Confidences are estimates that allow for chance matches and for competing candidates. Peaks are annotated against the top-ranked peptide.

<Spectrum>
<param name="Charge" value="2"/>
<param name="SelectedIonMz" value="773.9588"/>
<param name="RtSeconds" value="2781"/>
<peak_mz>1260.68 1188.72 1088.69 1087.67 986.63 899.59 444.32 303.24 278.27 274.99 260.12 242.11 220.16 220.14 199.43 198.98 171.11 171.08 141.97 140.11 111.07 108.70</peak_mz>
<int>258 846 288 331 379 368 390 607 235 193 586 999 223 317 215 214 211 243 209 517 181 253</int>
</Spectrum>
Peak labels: {"444.32": "y3", "899.59": "y7", "986.63": "y8", "1087.67": "y9", "1188.72": "y10", "260.12": "b3", "171.08": "b2-H2O", "242.11": "b3-H2O", "171.11": "internal AV"}
Best candidate: STAVTTSSAK[Propionyl]IK[Propionyl]LK - 30%; alternatively STAVTTSSAK[Propionyl]IKLK[Propionyl] - 5%
The site of the modification is ambiguous.
Observed mass: 1545.903 Da

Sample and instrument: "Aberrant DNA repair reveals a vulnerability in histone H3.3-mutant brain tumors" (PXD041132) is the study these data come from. Material from Homo sapiens was analysed. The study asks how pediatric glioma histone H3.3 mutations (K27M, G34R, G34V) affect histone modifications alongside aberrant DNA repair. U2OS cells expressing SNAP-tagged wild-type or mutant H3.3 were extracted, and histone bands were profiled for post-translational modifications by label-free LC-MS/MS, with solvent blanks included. Sample details: run type: blank. Proteolytic enzyme: trypsin. Measured on Q Exactive HF (HCD).